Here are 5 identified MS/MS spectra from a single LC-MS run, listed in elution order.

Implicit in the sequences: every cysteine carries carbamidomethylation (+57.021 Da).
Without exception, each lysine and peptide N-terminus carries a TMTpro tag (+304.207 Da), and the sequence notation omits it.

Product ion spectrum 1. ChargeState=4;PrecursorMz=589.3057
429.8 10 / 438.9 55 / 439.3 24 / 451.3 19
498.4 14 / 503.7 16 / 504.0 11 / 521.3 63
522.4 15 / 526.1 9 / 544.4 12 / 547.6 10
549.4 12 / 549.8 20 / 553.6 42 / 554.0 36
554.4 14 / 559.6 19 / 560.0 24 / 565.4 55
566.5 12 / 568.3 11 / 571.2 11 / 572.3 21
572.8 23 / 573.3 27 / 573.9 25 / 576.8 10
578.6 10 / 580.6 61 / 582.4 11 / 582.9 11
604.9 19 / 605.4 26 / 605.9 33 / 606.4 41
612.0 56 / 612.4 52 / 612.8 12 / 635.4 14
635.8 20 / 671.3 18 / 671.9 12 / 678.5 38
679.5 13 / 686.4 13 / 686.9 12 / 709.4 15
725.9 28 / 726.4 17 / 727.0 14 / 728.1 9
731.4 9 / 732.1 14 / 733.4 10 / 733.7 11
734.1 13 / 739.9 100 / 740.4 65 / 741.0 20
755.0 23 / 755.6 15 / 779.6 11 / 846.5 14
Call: TDTSHHDQDHPTLNK, probability 0.99
Mods: only the fixed ones
Mass error: +1.2 ppm
Explained intensity: 34%
Cleavages seen: 9 of 14
Ions assigned:
429.8 10 "?" / 438.9 55 "y5++" / 439.3 24 "?" / 451.3 19 "y1"
498.4 14 "?" / 503.7 16 "?" / 504.0 11 "?" / 521.3 63 "b2"
522.4 15 "b2 isotope" / 526.1 9 "?" / 544.4 12 "?" / 547.6 10 "?"
549.4 12 "?" / 549.8 20 "?" / 553.6 42 "?" / 554.0 36 "?"
554.4 14 "?" / 559.6 19 "?" / 560.0 24 "?" / 565.4 55 "y2"
566.5 12 "y2 isotope" / 568.3 11 "?" / 571.2 11 "?" / 572.3 21 "?"
572.8 23 "?" / 573.3 27 "?" / 573.9 25 "?" / 576.8 10 "?"
578.6 10 "?" / 580.6 61 "?" / 582.4 11 "?" / 582.9 11 "?"
604.9 19 "?" / 605.4 26 "?" / 605.9 33 "?" / 606.4 41 "?"
612.0 56 "y13+++" / 612.4 52 "?" / 612.8 12 "?" / 635.4 14 "?"
635.8 20 "?" / 671.3 18 "?" / 671.9 12 "?" / 678.5 38 "y3"
679.5 13 "y3 isotope" / 686.4 13 "y9++" / 686.9 12 "?" / 709.4 15 "b4"
725.9 28 "?" / 726.4 17 "?" / 727.0 14 "?" / 728.1 9 "?"
731.4 9 "?" / 732.1 14 "?" / 733.4 10 "?" / 733.7 11 "?"
734.1 13 "?" / 739.9 100 "b10++" / 740.4 65 "?" / 741.0 20 "?"
755.0 23 "y10++" / 755.6 15 "?" / 779.6 11 "y4" / 846.5 14 "b5"

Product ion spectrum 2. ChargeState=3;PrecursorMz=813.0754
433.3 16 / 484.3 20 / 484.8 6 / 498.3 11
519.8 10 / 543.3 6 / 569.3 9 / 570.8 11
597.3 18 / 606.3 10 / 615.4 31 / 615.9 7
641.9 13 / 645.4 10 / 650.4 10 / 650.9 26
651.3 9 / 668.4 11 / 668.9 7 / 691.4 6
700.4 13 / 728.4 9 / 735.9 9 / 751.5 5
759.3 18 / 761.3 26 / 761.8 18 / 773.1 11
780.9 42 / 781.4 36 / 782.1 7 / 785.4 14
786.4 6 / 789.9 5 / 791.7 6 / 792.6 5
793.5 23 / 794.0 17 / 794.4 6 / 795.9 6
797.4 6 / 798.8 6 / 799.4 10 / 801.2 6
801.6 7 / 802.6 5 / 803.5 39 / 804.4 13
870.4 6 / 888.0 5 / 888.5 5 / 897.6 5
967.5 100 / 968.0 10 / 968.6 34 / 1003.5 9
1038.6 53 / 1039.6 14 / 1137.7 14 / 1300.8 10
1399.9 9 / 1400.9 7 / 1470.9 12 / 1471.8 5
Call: QPDGTPGGSGAAVAPAAGQGSHSR, probability 0.90
Mods: only the fixed ones
Mass error: -0.9 ppm
Explained intensity: 58%
Cleavages seen: 12 of 23
Species: Macaca mulatta
Ions assigned:
433.3 16 "b1" / 484.3 20 "y10++" / 484.8 6 "?" / 498.3 11 "?"
519.8 10 "y11++" / 543.3 6 "y5" / 569.3 9 "y12++" / 570.8 11 "?"
597.3 18 "?" / 606.3 10 "?" / 615.4 31 "b11++" / 615.9 7 "?"
641.9 13 "b12-H2O++" / 645.4 10 "b3" / 650.4 10 "?" / 650.9 26 "b12++"
651.3 9 "?" / 668.4 11 "?" / 668.9 7 "y15++" / 691.4 6 "b13-H2O++"
700.4 13 "b13++" / 728.4 9 "y7" / 735.9 9 "b14++" / 751.5 5 "?"
759.3 18 "?" / 761.3 26 "?" / 761.8 18 "?" / 773.1 11 "?"
780.9 42 "?" / 781.4 36 "y8-H2O" / 782.1 7 "?" / 785.4 14 "b5-H2O"
786.4 6 "?" / 789.9 5 "?" / 791.7 6 "?" / 792.6 5 "?"
793.5 23 "?" / 794.0 17 "?" / 794.4 6 "?" / 795.9 6 "?"
797.4 6 "?" / 798.8 6 "?" / 799.4 10 "y8" / 801.2 6 "?"
801.6 7 "?" / 802.6 5 "?" / 803.5 39 "b5" / 804.4 13 "b5 isotope"
870.4 6 "y9" / 888.0 5 "y21-H2O++" / 888.5 5 "?" / 897.6 5 "?"
967.5 100 "y10" / 968.0 10 "?" / 968.6 34 "?" / 1003.5 9 "?"
1038.6 53 "y11" / 1039.6 14 "y11 isotope" / 1137.7 14 "y12" / 1300.8 10 "b12"
1399.9 9 "b13" / 1400.9 7 "b13 isotope" / 1470.9 12 "b14" / 1471.8 5 "b14 isotope"

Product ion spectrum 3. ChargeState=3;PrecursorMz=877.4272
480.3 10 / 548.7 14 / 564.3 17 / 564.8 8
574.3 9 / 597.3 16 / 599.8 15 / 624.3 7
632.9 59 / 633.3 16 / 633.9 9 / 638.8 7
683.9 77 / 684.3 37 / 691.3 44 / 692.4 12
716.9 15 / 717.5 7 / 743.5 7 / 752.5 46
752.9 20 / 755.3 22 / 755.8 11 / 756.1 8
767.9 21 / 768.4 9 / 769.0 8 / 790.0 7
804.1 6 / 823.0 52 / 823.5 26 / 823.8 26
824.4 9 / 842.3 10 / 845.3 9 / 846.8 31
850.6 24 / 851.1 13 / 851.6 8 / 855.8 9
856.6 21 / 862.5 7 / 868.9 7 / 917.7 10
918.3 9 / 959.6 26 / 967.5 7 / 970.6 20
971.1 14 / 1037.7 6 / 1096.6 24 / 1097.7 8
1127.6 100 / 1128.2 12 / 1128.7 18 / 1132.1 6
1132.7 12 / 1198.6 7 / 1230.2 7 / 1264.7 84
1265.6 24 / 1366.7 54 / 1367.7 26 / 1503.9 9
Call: EQEPPPNPAPAAPAPGEDDPSSR, probability 0.90
Mods: only the fixed ones
Mass error: +0.6 ppm
Explained intensity: 56%
Cleavages seen: 7 of 22
Species: Macaca mulatta
Ions assigned:
480.3 10 "y9++" / 548.7 14 "?" / 564.3 17 "y11++" / 564.8 8 "?"
574.3 9 "?" / 597.3 16 "?" / 599.8 15 "y12++" / 624.3 7 "?"
632.9 59 "b9++" / 633.3 16 "?" / 633.9 9 "?" / 638.8 7 "?"
683.9 77 "y14++" / 684.3 37 "?" / 691.3 44 "b3" / 692.4 12 "b3 isotope"
716.9 15 "b11++" / 717.5 7 "?" / 743.5 7 "b12-H2O++" / 752.5 46 "b12++"
752.9 20 "?" / 755.3 22 "?" / 755.8 11 "?" / 756.1 8 "?"
767.9 21 "y16++" / 768.4 9 "?" / 769.0 8 "?" / 790.0 7 "?"
804.1 6 "?" / 823.0 52 "?" / 823.5 26 "?" / 823.8 26 "?"
824.4 9 "?" / 842.3 10 "?" / 845.3 9 "?" / 846.8 31 "?"
850.6 24 "?" / 851.1 13 "?" / 851.6 8 "?" / 855.8 9 "?"
856.6 21 "?" / 862.5 7 "y8" / 868.9 7 "?" / 917.7 10 "?"
918.3 9 "?" / 959.6 26 "y9" / 967.5 7 "?" / 970.6 20 "y20++"
971.1 14 "?" / 1037.7 6 "?" / 1096.6 24 "b7" / 1097.7 8 "b7 isotope"
1127.6 100 "y11" / 1128.2 12 "?" / 1128.7 18 "?" / 1132.1 6 "?"
1132.7 12 "b20-H2O++" / 1198.6 7 "y12" / 1230.2 7 "?" / 1264.7 84 "b9"
1265.6 24 "b9 isotope" / 1366.7 54 "y14" / 1367.7 26 "y14 isotope" / 1503.9 9 "b12"

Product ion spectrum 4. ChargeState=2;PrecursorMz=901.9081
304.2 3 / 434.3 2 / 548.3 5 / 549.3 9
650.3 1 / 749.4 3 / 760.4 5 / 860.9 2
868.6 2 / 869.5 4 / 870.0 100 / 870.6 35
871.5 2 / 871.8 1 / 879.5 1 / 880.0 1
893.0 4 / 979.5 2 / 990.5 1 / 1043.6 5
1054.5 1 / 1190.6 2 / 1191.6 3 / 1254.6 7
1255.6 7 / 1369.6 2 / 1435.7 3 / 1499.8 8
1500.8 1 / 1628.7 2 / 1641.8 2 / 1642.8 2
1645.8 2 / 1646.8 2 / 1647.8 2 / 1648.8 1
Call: EDTVFM(+15.99)PDEDER, probability 0.99
Mods: oxidation on M6
Mass error: +0.9 ppm
Explained intensity: 29%
Cleavages seen: 8 of 11
Species: Macaca mulatta
Ions assigned:
304.2 3 "y2" / 434.3 2 "b1" / 548.3 5 "y4" / 549.3 9 "b2"
650.3 1 "b3" / 749.4 3 "b4" / 760.4 5 "y6" / 860.9 2 "?"
868.6 2 "a5" / 869.5 4 "?" / 870.0 100 "?" / 870.6 35 "?"
871.5 2 "?" / 871.8 1 "?" / 879.5 1 "?" / 880.0 1 "?"
893.0 4 "p-H2O++" / 979.5 2 "?" / 990.5 1 "?" / 1043.6 5 "b6"
1054.5 1 "?" / 1190.6 2 "?" / 1191.6 3 "?" / 1254.6 7 "y10"
1255.6 7 "b8" / 1369.6 2 "y11" / 1435.7 3 "?" / 1499.8 8 "b10"
1500.8 1 "b10 isotope" / 1628.7 2 "b11" / 1641.8 2 "?" / 1642.8 2 "?"
1645.8 2 "?" / 1646.8 2 "?" / 1647.8 2 "?" / 1648.8 1 "?"

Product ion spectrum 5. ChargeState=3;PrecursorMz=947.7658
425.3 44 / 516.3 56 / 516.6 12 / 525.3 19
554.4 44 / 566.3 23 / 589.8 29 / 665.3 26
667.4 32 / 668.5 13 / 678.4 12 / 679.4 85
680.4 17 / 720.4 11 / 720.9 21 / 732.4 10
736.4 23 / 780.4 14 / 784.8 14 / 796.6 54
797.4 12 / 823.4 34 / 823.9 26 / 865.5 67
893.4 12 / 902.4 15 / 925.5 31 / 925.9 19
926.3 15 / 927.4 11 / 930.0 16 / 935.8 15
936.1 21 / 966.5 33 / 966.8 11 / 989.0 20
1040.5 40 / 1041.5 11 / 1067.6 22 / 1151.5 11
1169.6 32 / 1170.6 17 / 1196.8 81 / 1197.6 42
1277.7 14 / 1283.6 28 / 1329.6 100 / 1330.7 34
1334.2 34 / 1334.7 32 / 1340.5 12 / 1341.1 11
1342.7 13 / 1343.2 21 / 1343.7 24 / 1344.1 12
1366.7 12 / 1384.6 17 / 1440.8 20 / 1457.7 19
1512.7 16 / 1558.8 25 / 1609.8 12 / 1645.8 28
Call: TCIGETTESTQCEDEELEHLR, probability 0.99
Mods: only the fixed ones
Mass error: -0.3 ppm
Explained intensity: 69%
Cleavages seen: 19 of 20
Ions assigned:
425.3 44 "y3" / 516.3 56 "?" / 516.6 12 "?" / 525.3 19 "?"
554.4 44 "y4" / 566.3 23 "b2" / 589.8 29 "?" / 665.3 26 "y10++"
667.4 32 "y5" / 668.5 13 "y5 isotope" / 678.4 12 "?" / 679.4 85 "b3"
680.4 17 "b3 isotope" / 720.4 11 "y11-H2O++" / 720.9 21 "?" / 732.4 10 "?"
736.4 23 "b4" / 780.4 14 "?" / 784.8 14 "?" / 796.6 54 "y6"
797.4 12 "y6 isotope" / 823.4 34 "y13++" / 823.9 26 "?" / 865.5 67 "b5"
893.4 12 "?" / 902.4 15 "?" / 925.5 31 "y7" / 925.9 19 "?"
926.3 15 "?" / 927.4 11 "?" / 930.0 16 "?" / 935.8 15 "?"
936.1 21 "?" / 966.5 33 "b6" / 966.8 11 "?" / 989.0 20 "y16++"
1040.5 40 "y8" / 1041.5 11 "y8 isotope" / 1067.6 22 "b7" / 1151.5 11 "y9-H2O"
1169.6 32 "y9" / 1170.6 17 "y9 isotope" / 1196.8 81 "b8" / 1197.6 42 "b8 isotope"
1277.7 14 "b19++" / 1283.6 28 "b9" / 1329.6 100 "y10" / 1330.7 34 "y10 isotope"
1334.2 34 "b20++" / 1334.7 32 "?" / 1340.5 12 "?" / 1341.1 11 "?"
1342.7 13 "?" / 1343.2 21 "?" / 1343.7 24 "?" / 1344.1 12 "?"
1366.7 12 "b10-H2O" / 1384.6 17 "b10" / 1440.8 20 "?" / 1457.7 19 "y11"
1512.7 16 "b11" / 1558.8 25 "y12" / 1609.8 12 "?" / 1645.8 28 "y13"

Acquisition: The analysed material came from Macaca mulatta. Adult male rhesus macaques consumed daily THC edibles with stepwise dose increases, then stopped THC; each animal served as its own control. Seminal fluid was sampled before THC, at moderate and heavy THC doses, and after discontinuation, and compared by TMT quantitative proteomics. Conditions of this sample: run type: fraction series; material: seminal fluid; mixed conditions: pre-THC, moderate THC, heavy THC and post-discontinuation samples plus pooled reference. Digestion was done with trypsin. Analysis was carried out on Orbitrap Fusion. Expect fragment mass errors of up to 0.5 m/z.